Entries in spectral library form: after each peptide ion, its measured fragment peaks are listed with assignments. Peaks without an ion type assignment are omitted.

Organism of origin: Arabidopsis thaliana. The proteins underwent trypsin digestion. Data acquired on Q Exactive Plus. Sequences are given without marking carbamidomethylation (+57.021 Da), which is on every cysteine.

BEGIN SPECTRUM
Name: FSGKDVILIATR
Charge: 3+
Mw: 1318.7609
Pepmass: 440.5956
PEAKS
120.080 100 = imm F
158.092 9 = y1-NH3
173.093 4 = int. AT
175.119 30 = y1
186.123 7 = int. GK
199.180 19 = int. IL-CO
207.113 13 = a2
213.160 4 = int. VI
227.176 7 = int. IL
235.109 6 = b2
259.140 13 = y2-NH3
276.168 13 = y2
330.177 8 = y3-NH3
347.204 86 = y3
388.183 5 = int. SGKD
420.227 5 = b4
442.282 6 = y4-H2O
460.289 92 = y4
517.245 5 = b5-H2O
535.250 12 = b5
555.360 15 = y5-H2O
573.374 67 = y5
606.323 9 = a6
634.321 39 = b6
686.457 6 = y6
747.409 30 = b7
860.488 8 = b8
900.557 4 = y8
END SPECTRUM
Estimated confidence: confident